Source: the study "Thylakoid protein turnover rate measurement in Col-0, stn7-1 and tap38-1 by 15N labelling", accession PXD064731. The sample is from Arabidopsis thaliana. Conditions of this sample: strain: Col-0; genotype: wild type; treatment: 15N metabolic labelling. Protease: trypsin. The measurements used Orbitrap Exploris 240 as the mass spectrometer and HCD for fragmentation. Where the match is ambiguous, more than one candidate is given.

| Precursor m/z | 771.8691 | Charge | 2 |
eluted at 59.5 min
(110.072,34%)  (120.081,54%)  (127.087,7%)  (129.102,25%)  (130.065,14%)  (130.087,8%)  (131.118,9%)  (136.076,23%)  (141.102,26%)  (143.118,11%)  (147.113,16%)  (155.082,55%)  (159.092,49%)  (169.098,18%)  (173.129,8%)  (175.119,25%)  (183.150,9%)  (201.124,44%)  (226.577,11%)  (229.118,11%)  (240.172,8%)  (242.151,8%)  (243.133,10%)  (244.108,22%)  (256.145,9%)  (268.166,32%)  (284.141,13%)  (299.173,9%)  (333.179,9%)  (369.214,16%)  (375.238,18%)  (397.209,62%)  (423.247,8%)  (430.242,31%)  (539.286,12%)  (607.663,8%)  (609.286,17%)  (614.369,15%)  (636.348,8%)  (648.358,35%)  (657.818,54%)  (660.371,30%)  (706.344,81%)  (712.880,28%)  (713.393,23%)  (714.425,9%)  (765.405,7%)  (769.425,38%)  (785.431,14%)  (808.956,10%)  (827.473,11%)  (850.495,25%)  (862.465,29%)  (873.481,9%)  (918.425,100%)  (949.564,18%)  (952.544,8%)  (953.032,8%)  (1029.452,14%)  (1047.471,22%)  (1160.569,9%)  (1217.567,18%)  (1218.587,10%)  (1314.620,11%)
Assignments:
| m/z | ion |
|---|---|
| 120.081 | immonium F |
| 129.102 | y1-H2O |
| 130.087 | y1-NH3 |
| 147.113 | y1 |
| 201.124 | a2 |
| 229.118 | b2 |
| 268.166 | LPG internal |
| 333.179 | y3 |
| 397.209 | PGLE internal |
| 609.286 | y5 |
| 657.818 | y12++ |
| 706.344 | y6 |
| 918.425 | y8 |
| 1029.452 | y9-H2O |
| 1047.471 | y9 |
| 1160.569 | y10 |
| 1217.567 | y11 |
| 1314.620 | y12 |
Peptide candidates: {"DLPGLEPDPFEGEK": "99%"}
Precursor error: -0.8 ppm | Explained intensity: 42% | Measured neutral mass: 1541.724 Da | Order not shown by the fragments: D1-L2, P7-D8, F10-E11, G12-E13